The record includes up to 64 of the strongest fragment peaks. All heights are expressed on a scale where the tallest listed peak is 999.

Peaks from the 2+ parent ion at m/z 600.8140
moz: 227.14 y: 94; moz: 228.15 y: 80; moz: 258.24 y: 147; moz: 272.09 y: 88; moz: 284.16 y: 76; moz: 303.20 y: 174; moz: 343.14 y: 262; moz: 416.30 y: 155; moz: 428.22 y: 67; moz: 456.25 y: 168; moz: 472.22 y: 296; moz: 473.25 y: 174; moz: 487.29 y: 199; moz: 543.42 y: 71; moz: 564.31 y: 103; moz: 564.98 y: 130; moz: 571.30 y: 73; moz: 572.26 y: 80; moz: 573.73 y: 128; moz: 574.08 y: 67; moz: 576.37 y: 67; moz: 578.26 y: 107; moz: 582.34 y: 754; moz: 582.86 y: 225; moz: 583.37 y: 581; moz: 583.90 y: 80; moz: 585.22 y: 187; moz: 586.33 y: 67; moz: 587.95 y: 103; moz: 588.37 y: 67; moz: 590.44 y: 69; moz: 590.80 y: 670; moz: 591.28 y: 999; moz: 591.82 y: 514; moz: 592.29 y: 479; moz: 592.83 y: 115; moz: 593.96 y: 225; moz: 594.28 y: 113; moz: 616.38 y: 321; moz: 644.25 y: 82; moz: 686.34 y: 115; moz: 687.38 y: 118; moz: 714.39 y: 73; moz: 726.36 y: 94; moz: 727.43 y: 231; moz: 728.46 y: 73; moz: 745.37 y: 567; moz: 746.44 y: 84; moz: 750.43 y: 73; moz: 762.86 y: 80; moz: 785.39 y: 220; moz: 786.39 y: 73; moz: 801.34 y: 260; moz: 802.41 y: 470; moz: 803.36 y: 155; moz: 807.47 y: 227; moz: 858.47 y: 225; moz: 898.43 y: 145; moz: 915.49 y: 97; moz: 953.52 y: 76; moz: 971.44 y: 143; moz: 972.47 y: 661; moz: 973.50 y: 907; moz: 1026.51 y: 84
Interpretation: INDLEEALQR 99%
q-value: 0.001
Measured neutral mass: 1199.613 Da
Order not fixed by the main ion series: I1-N2
Explained peaks:
moz: 227.14 y: 94 ion: none; moz: 228.15 y: 80 ion: b2; moz: 258.24 y: 147 ion: none; moz: 272.09 y: 88 ion: none; moz: 284.16 y: 76 ion: none; moz: 303.20 y: 174 ion: y2; moz: 343.14 y: 262 ion: b3; moz: 416.30 y: 155 ion: y3; moz: 428.22 y: 67 ion: a4; moz: 456.25 y: 168 ion: b4; moz: 472.22 y: 296 ion: none; moz: 473.25 y: 174 ion: none; moz: 487.29 y: 199 ion: y4; moz: 543.42 y: 71 ion: none; moz: 564.31 y: 103 ion: none; moz: 564.98 y: 130 ion: none; moz: 571.30 y: 73 ion: none; moz: 572.26 y: 80 ion: none; moz: 573.73 y: 128 ion: none; moz: 574.08 y: 67 ion: none; moz: 576.37 y: 67 ion: none; moz: 578.26 y: 107 ion: none; moz: 582.34 y: 754 ion: none; moz: 582.86 y: 225 ion: none; moz: 583.37 y: 581 ion: none; moz: 583.90 y: 80 ion: none; moz: 585.22 y: 187 ion: b5; moz: 586.33 y: 67 ion: b5 iso1; moz: 587.95 y: 103 ion: none; moz: 588.37 y: 67 ion: none; moz: 590.44 y: 69 ion: none; moz: 590.80 y: 670 ion: none; moz: 591.28 y: 999 ion: none; moz: 591.82 y: 514 ion: none; moz: 592.29 y: 479 ion: none; moz: 592.83 y: 115 ion: none; moz: 593.96 y: 225 ion: none; moz: 594.28 y: 113 ion: none; moz: 616.38 y: 321 ion: y5; moz: 644.25 y: 82 ion: none; moz: 686.34 y: 115 ion: a6; moz: 687.38 y: 118 ion: none; moz: 714.39 y: 73 ion: b6; moz: 726.36 y: 94 ion: none; moz: 727.43 y: 231 ion: none; moz: 728.46 y: 73 ion: none; moz: 745.37 y: 567 ion: y6; moz: 746.44 y: 84 ion: y6 iso1; moz: 750.43 y: 73 ion: none; moz: 762.86 y: 80 ion: none; moz: 785.39 y: 220 ion: b7; moz: 786.39 y: 73 ion: b7 iso1; moz: 801.34 y: 260 ion: none; moz: 802.41 y: 470 ion: none; moz: 803.36 y: 155 ion: none; moz: 807.47 y: 227 ion: none; moz: 858.47 y: 225 ion: y7; moz: 898.43 y: 145 ion: b8; moz: 915.49 y: 97 ion: none; moz: 953.52 y: 76 ion: none; moz: 971.44 y: 143 ion: none; moz: 972.47 y: 661 ion: none; moz: 973.50 y: 907 ion: y8; moz: 1026.51 y: 84 ion: b9

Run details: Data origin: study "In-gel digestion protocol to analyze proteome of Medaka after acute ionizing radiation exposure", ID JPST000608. Proteolytic enzyme: trypsin. Low-resolution MS/MS; allow 0.5 m/z on fragment masses.